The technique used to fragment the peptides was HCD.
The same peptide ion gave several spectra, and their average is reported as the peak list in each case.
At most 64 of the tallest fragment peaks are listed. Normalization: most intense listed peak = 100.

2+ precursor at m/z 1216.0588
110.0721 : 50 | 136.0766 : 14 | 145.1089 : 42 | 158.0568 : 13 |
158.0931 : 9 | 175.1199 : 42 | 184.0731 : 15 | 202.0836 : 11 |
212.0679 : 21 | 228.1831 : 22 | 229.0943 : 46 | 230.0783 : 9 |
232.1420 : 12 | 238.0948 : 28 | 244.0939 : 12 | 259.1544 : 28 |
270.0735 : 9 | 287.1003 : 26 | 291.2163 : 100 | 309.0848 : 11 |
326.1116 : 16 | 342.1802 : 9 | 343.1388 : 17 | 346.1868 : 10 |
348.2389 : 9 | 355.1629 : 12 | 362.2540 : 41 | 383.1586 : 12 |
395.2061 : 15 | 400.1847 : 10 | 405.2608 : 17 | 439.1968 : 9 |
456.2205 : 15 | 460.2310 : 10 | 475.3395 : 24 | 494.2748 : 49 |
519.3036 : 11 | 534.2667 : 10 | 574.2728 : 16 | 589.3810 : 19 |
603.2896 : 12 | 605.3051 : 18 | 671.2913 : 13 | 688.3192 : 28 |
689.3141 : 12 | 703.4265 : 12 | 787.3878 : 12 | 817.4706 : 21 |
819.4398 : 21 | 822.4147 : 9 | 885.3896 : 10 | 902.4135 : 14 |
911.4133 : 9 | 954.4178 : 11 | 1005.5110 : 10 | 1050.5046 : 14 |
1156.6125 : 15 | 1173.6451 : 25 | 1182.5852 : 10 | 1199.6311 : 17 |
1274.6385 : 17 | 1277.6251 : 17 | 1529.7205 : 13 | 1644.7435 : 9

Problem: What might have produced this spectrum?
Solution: [iTRAQ4plex]-NSNNNVDHDNINNNVDVYGR [0.99]

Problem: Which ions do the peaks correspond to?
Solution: 110.0721 = imm H; 136.0766 = imm Y; 145.1089 = cleaved tag; 158.0931 = y(1)-NH3; 175.1199 = y(1); 232.1420 = y(2); 259.1544 = b(1); 342.1802 = int(NIN); 343.1388 = int(NNN); 346.1868 = b(2); 395.2061 = y(3); 456.2205 = int(NINN); 460.2310 = b(3); 494.2748 = y(4); 574.2728 = b(4); 671.2913 = b(5)-NH3; 688.3192 = b(5); 689.3141 = b(5) isotope; 787.3878 = b(6); 822.4147 = y(7); 885.3896 = b(7)-NH3; 902.4135 = b(7); 1050.5046 = y(9); 1277.6251 = y(11); 1529.7205 = y(13); 1644.7435 = y(14)

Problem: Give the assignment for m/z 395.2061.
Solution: Ion: y(3). m/z: 395.2061. Corresponds to the last 3 residues (YGR), charge 1+.

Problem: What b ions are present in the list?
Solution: b1, b2, b3, b4, b5, b6 and b7.